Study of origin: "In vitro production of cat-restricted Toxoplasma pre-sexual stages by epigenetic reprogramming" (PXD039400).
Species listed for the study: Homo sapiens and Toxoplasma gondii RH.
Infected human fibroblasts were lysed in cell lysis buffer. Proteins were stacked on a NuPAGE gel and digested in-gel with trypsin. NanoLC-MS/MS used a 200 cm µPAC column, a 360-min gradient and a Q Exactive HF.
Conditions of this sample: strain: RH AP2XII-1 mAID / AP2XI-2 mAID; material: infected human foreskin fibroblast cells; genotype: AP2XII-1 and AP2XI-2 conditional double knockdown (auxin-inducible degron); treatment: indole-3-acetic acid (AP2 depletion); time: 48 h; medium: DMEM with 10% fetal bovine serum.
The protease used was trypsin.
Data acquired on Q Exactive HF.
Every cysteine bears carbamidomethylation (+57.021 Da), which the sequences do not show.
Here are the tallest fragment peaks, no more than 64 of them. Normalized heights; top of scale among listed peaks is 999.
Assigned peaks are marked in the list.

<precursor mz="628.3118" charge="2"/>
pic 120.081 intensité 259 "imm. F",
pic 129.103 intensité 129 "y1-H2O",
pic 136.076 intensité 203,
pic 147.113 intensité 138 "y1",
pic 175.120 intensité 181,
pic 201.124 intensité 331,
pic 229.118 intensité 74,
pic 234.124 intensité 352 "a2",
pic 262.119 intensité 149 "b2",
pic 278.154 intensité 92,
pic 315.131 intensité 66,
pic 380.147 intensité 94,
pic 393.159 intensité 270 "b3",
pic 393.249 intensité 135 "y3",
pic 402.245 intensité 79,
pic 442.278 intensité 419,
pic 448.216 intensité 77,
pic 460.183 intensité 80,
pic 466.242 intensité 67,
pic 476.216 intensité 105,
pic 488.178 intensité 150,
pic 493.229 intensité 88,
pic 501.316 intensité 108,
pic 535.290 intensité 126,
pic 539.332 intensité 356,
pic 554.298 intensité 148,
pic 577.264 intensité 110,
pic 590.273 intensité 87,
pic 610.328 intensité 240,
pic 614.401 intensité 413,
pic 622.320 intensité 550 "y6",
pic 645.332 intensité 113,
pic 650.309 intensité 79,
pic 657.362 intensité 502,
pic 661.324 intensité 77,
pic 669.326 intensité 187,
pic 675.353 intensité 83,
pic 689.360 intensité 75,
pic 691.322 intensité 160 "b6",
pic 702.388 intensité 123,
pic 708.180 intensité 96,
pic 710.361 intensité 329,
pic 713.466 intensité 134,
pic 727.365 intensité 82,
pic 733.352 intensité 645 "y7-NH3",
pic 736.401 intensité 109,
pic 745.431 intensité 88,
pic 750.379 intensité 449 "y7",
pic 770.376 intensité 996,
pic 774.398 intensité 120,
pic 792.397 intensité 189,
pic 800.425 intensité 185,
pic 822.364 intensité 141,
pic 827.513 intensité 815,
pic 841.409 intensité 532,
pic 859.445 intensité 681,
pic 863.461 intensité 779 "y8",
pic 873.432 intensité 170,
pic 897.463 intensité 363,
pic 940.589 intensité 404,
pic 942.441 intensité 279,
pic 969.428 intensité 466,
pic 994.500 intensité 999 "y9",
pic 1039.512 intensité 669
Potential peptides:
  NFMIQGGDFVK (prob. 99%)
Mods: none; Mass error: +1.9 ppm; Matched intensity: 30%; Cleavages seen: 7 of 10; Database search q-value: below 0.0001; Measured neutral mass: 1254.609 Da